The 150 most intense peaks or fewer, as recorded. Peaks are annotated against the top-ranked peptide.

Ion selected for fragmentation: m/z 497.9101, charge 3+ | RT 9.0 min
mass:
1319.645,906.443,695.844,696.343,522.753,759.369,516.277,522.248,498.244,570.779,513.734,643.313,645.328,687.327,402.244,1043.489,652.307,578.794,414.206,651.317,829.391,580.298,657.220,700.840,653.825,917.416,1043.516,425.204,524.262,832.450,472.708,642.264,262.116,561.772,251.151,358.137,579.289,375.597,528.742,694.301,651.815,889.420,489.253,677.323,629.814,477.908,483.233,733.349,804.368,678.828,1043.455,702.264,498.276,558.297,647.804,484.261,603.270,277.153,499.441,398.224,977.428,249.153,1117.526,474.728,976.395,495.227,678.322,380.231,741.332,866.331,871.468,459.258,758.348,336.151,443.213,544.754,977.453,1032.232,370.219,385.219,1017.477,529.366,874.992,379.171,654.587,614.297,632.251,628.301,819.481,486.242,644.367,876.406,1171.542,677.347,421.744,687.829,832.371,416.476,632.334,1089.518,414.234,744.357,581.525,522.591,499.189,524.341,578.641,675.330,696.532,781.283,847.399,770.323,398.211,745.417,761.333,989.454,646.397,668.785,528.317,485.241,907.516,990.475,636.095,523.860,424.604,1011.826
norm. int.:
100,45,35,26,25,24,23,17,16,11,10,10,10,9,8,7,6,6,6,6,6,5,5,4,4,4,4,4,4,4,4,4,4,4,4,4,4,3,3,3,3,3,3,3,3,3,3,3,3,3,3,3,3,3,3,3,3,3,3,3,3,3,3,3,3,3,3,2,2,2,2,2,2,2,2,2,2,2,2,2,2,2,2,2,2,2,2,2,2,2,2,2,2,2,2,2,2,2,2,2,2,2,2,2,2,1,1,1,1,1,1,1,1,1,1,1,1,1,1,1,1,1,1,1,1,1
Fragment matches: 251.15 (int(LH)), 262.12 (int(FN)), 277.15 (int(YL)), 336.15 (b3), 385.22 (y3-17), 402.24 (y3), 498.28 (y4-18), 513.73 (y8-17^2+), 522.25 (y8^2+), 578.79 (y9^2+), 628.30 (y5-17), 645.33 (y5), 651.32 (y10-18^2+), 651.82 (y10-18^2+ iso1), 687.33 (y11-17^2+), 687.83 (y11-17^2+ iso1), 695.84 (y11^2+), 696.34 (y11^2+ iso1), 759.37 (y6), 829.39 (b7-18), 847.40 (b7), 889.42 (y7-17), 906.44 (y7), 1043.49 (y8), 1171.54 (b10-18), 1319.65 (y10)
Rank 1: TAYLHFNENVQR
Assignment confidence: high, 99%
Close rivals: none
Theoretical neutral mass: 1490.7266 Da; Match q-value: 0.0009; Measured neutral mass: 1490.708 Da; Stretches of unproven order: E8-N9, V10-R12

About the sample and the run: Proteins were proteolysed with trypsin. These are CID spectra acquired on timsTOF Pro.